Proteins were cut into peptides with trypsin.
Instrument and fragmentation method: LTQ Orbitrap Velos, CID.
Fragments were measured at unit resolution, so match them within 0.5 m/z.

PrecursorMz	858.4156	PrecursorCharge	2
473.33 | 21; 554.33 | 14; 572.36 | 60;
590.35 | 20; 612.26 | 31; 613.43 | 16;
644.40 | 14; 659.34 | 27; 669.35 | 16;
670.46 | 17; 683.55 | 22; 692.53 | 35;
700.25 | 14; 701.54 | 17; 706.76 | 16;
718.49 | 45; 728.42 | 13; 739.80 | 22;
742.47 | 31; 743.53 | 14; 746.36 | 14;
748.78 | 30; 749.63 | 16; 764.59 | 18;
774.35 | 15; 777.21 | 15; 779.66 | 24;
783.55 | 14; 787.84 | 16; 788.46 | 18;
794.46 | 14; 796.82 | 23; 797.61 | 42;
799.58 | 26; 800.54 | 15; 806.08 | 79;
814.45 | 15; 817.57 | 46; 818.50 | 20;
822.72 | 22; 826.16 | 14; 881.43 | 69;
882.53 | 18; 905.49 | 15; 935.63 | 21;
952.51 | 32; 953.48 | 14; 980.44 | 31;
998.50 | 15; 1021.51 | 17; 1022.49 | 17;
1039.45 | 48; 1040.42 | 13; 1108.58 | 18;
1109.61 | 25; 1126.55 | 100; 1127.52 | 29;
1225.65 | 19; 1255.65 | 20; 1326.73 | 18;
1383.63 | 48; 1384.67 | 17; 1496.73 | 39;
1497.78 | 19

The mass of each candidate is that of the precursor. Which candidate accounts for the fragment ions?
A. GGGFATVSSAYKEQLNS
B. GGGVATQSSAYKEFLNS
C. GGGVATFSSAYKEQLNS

A

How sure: 0.99
Interpreted peaks: 590.35: y(5) or b(7); 659.34: b(8)-H2O; 692.53: b(14)(2+); 718.49: y(6); 746.36: b(9)-H2O; 806.08: b(16)(2+); 881.43: y(7); 882.53: y(7) 13C; 952.51: y(8); 953.48: y(8) 13C; 980.44: b(11)-H2O; 998.50: b(11); 1021.51: y(9)-H2O; 1022.49: y(9)-NH3; 1039.45: y(9); 1040.42: y(9) 13C; 1108.58: b(12)-H2O; 1126.55: y(10); 1127.52: y(10) 13C; 1225.65: y(11); 1255.65: b(13); 1326.73: y(12); 1383.63: b(14); 1384.67: b(14) 13C; 1496.73: b(15); 1497.78: b(15) 13C